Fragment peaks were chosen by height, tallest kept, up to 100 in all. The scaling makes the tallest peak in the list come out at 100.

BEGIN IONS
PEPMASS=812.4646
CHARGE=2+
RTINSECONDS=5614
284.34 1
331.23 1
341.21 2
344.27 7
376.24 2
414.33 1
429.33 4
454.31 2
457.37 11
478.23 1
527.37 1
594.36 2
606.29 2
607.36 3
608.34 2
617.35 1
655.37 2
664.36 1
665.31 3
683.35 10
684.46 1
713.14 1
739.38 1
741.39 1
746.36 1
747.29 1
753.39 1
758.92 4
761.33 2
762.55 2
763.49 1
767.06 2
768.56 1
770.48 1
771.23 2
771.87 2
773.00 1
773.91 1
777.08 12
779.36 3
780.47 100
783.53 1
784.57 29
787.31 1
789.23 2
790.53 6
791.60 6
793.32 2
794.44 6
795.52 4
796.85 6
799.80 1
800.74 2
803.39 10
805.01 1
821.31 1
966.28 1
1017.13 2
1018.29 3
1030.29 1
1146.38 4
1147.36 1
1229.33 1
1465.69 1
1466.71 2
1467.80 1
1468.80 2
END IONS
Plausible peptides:
  [+229.1629]-TM[+15.9949]PVEQVFAK[+229.1629], probability 90%
Chemical formula: C68[13C]8H124N14[15N]2O20S
From protein: Receptor-type tyrosine-protein phosphatase F (PTPRF, P10586)
Organism: Homo sapiens
Fragment annotation:
y1 +K[+229.1629]	376.24
y2-H2O	429.33

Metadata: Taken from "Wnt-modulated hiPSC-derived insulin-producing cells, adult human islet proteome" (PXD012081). Sampled organism(s): Homo sapiens. Conditions of this sample: run type: fraction series; material: hiPSC-derived pancreatic endocrine cells and adult pancreatic islets (mixed in TMT pool); extract: basic pH reversed-phase peptide fraction. Protease for the digest: trypsin. These are CID spectra acquired on Orbitrap Fusion. Expect fragment mass errors of up to 0.5 m/z.